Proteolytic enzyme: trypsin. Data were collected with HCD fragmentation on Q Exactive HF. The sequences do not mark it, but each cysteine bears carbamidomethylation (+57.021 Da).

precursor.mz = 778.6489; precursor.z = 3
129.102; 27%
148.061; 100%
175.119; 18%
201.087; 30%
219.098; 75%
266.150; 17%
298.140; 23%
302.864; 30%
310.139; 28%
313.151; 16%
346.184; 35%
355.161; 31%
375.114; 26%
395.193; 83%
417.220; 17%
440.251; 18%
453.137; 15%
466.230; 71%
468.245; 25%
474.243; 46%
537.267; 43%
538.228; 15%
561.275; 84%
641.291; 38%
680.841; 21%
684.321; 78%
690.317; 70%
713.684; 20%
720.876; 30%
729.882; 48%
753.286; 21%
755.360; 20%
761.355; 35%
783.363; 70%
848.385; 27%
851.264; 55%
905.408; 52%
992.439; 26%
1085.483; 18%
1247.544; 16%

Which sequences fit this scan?
S[Phospho]LDGLSEACGGAGSSGSAESGAGGGR
ID confidence: 0.90
Other contenders: SLDGLS[Phospho]EACGGAGSSGSAESGAGGGR (0.05)
Localization is not certain.

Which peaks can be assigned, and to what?
561.275: y7
684.321: b7-H3PO4
690.317: y8
905.408: y11
474.243: y6
761.355: y9
346.184: y4
355.161: b4-H3PO4
201.087: int. EA
848.385: y10
992.439: y12
468.245: b5-H3PO4
298.140: b3-H3PO4
755.360: b8-H3PO4
175.119: y1
417.220: y5
453.137: b4

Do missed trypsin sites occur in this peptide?
No.

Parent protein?
BLOC-1-related complex subunit 6 (BORCS6, Q96GS4), residues 168 to 193.

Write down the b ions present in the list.
b4.

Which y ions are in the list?
y1, y4, y5, y6, y7, y8, y9, y10, y11 and y12.